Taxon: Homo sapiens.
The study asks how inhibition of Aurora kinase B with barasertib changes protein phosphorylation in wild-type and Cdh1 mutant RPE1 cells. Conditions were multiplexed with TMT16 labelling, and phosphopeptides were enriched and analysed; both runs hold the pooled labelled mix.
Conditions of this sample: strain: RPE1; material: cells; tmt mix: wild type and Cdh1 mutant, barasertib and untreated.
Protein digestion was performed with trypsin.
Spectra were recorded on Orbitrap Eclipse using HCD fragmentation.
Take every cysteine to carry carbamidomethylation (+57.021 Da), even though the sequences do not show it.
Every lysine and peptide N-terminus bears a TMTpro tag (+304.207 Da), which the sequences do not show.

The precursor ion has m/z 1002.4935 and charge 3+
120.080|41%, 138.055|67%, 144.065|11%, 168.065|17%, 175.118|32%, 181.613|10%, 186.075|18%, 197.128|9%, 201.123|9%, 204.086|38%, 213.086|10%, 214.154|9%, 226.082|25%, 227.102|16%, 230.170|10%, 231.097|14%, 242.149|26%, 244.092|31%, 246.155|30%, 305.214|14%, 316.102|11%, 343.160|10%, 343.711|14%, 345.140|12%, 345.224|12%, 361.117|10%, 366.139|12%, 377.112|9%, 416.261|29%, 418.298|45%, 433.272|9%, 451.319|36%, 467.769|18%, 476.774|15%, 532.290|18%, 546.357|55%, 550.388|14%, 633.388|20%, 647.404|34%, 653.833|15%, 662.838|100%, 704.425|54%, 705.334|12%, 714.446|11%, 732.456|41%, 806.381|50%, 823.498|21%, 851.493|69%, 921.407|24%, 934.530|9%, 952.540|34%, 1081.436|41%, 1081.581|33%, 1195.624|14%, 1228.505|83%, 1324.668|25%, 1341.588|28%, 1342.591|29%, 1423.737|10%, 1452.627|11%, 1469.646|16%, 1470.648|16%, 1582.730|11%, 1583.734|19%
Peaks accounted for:
ion	m/z
y1 +R	175.118
y2 +A	246.155
y3 +V	345.224
y4 +A	416.261
y6 +CE	705.334
y7 +T	806.381
y8 +D	921.407
y9 +C	1081.436
y10 +F	1228.505
y11 +I	1341.588
y12 +Q	1469.646
y13 +L	1582.730
b1 +L	418.298
b2 +Q	546.357
b3 +T	647.404
b4 +G	704.425
b5 +F	851.493
b6 +T	952.540
b7 +E	1081.581
b8 +N	1195.624
b9 +E	1324.668
b10 +V	1423.737
y12-NH3	1452.627
b6-H2O	934.530
a5	823.498
TE-H2O internal	213.086
LQ-CO internal	214.154
EN-H2O internal	226.082
TE internal	231.097
LQ internal	242.149
EN internal	244.092
NEV internal	343.160
TEN internal	345.140
CEA internal	361.117
CDT internal	377.112
imm(F)	120.080
cleaved tag	305.214
y11 M+1	1342.591
y12 M+1	1470.648
y13 M+1	1583.734
Best hit: LQTGFTENEVLQIFCDTCEAVAR
Reliability: near certain
Runners-up: nothing close
Mods: only the fixed ones
Elemental formula: C123[13C]7H206N32[15N]2O43S2
Calculated mass: 3004.4595 Da
Protein: AP2-associated protein kinase 1 (AAK1, Q2M2I8)
Location: 142-164
Species: Homo sapiens
Precursor neutral mass: 3004.459 Da